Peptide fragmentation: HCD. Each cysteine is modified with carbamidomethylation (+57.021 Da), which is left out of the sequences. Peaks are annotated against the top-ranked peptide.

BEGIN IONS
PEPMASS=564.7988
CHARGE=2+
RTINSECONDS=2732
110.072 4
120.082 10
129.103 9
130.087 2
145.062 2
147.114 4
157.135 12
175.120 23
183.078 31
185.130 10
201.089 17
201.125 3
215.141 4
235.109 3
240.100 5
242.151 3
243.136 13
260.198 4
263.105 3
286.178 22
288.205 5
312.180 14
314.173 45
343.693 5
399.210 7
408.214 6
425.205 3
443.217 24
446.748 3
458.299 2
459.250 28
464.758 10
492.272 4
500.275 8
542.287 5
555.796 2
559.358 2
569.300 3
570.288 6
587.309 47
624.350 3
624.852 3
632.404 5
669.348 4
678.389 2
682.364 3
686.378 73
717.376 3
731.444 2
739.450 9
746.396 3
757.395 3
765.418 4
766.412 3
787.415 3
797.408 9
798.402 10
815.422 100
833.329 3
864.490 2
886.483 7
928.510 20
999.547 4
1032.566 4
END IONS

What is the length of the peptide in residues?
Residue count: 9.

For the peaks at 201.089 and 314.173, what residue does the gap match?
Peak-to-peak difference 113.084; matches leucine or isoleucine (L/I), residue mass 113.084.

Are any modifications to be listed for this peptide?
Modified: yes (acetylation on the N-terminus).

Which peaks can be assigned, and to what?
- imm H, 110.07
- imm F, 120.08
- int. AL-CO, 157.14
- y1, 175.12
- b2-H2O, 183.08
- int. AL, 185.13
- b2, 201.09
- int. LE-CO, 215.14
- int. LE, 243.14
- a3, 286.18
- y2, 312.18
- b3, 314.17
- y5++, 343.69
- y6-H2O++, 399.21
- y6++, 408.21
- b4-H2O, 425.21
- b4, 443.22
- y3, 459.25
- y7++, 464.76
- y8++, 500.28
- b5, 542.29
- prec-H2O++, 555.80
- y4-H2O, 569.30
- y4-NH3, 570.29
- y4, 587.31
- y5-NH3, 669.35
- y5, 686.38
- y6-H2O, 797.41
- y6-NH3, 798.40
- y6, 815.42
- y7, 928.51
- y8, 999.55

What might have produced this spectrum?
1) [+42.0106]-SALEVQFHR - very strong, 99%

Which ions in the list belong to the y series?
y1, y2, y3, y4, y5, y6, y7 and y8.